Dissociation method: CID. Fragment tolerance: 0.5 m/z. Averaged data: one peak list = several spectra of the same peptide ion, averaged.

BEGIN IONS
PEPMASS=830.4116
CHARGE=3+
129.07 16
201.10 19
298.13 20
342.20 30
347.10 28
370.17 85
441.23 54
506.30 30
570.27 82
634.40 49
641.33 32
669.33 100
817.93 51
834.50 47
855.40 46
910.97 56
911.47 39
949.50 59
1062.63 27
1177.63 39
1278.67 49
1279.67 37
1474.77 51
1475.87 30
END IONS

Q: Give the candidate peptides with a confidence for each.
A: C[+39.9949]LIAEVWC[+57.0215]PVTDLDSIQFALR (prob. 99%)

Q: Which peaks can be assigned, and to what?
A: 669.33 b6+, 370.17 b3+, 570.27 b5+, 949.50 y8+, 910.97 y15++, 441.23 b4+, 1474.77 y13+, 817.93 y14++, 634.40 y5+, 1278.67 y11+, 834.50 y7+, 855.40 b7+, 1177.63 y10+, 1279.67 y11+ iso1, 641.33 a6+, 1475.87 y13+ iso1, 342.20 a3+ or y3-NH3+, 506.30 y4+, 1062.63 y9+, 129.07 b2++

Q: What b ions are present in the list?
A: b2, b3, b4, b5, b6 and b7.